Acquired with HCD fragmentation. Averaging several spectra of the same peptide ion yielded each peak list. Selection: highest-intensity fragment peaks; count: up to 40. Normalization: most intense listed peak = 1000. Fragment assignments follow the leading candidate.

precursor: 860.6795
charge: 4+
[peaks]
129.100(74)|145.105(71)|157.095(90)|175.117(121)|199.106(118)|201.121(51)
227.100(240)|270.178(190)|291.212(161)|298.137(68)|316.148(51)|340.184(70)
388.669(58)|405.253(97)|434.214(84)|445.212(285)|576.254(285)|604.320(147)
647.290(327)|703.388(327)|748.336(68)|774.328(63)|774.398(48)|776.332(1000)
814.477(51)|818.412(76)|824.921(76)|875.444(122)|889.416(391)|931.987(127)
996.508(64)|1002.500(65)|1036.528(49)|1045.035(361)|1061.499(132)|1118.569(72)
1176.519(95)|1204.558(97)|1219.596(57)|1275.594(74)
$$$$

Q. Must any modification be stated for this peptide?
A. The answer is yes: an iTRAQ 4-plex tag on the N-terminus and an iTRAQ 4-plex tag on K17.

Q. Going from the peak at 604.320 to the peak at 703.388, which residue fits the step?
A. gap=99.068; residue=valine (V); residue mass=99.068

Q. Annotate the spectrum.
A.
- y(1), 175.117
- y(3), 434.214
- y(5), 604.320
- y(6), 703.388
- y(7), 818.412
- y(9), 1061.499
- y(10), 1176.519
- y(11), 1275.594
- y(12)²⁺, 774.398
- y(13)²⁺, 824.921
- y(14)²⁺, 875.444
- y(15)²⁺, 931.987
- y(16)²⁺, 996.508
- y(17)²⁺, 1045.035
- y(18)²⁺, 1118.569
- y(20)²⁺, 1219.596
- b(3), 445.212
- b(4), 576.254
- b(5), 647.290
- b(6), 776.332
- b(7), 889.416
- b(8), 1002.500
- b(10), 1204.558
- y(17)-NH3²⁺, 1036.528
- a(6), 748.336
- int. VG-CO, 129.100
- int. VG, 157.095
- int. PE-CO, 199.106
- int. LS, 201.121
- int. PE, 227.100
- int. VGI, 270.178
- int. LSD-H2O, 298.137
- int. LSD, 316.148
- int. PEL, 340.184
- int. PELTTK(+144.10), 814.477
- cleaved tag, 145.105

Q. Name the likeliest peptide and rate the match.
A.
#1 (+144.10)-GNEMAEILSDFPELTTK(+144.10)VDNEDVGIMQR, almost certain, 99%

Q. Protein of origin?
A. V-type proton ATPase catalytic subunit A (vapA, Q76NM6), residues 275 to 302.

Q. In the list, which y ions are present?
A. y1, y3, y5, y6, y7, y9, y10, y11, y12, y13, y14, y15, y16, y17, y18 and y20.

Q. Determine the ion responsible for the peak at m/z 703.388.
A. What appears at m/z 703.388 is y(6), namely the last 6 residues (VGIMQR), charge 1+.